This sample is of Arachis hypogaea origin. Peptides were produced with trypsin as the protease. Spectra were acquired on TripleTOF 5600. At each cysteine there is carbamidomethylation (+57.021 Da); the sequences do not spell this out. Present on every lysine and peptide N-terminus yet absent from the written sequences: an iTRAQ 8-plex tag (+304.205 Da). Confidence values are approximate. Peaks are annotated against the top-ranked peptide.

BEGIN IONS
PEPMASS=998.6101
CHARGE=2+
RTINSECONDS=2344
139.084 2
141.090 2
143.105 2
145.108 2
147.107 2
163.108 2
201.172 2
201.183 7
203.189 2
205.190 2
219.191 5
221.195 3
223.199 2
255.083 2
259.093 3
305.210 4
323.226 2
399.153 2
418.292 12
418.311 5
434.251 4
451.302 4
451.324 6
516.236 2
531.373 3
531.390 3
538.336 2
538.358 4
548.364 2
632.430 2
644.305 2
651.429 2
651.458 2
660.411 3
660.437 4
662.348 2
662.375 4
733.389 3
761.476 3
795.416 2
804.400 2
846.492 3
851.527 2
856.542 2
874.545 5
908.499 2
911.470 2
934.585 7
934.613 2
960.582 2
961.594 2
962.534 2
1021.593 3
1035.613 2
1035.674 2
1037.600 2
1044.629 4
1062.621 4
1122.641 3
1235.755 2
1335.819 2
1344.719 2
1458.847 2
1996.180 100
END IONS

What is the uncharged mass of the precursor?
Subtract 1.00728 from the m/z and multiply the result by 2: 1995.206 Da.

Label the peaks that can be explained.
[(451.324, "y_1"), (538.358, "y_2"), (651.429, "y_3"), (934.585, "y_6"), (1035.613, "y_7"), (1122.641, "y_8"), (1235.755, "y_9"), (418.292, "b_1"), (531.373, "b_2"), (660.411, "b_3"), (761.476, "b_4"), (874.545, "b_5"), (961.594, "b_6"), (1062.621, "b_7"), (1458.847, "b_11"), (856.542, "b_5-H2O"), (1044.629, "b_7-H2O"), (632.430, "a_3"), (305.210, "whole tag")]

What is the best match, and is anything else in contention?
LIETLSTPSVLSK [0.99]

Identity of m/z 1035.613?
It is y_7 at m/z 1035.613: the last 7 residues (TPSVLSK), charge 1+.

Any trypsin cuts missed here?
Count: 0.

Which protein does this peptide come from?
WPP domain-containing protein (Ahy_Scaffold7g108285, A0A444WNW6), residues 53 to 65 (other genes whose proteins hold it: 1).

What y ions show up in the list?
y1, y2, y3, y6, y7, y8 and y9.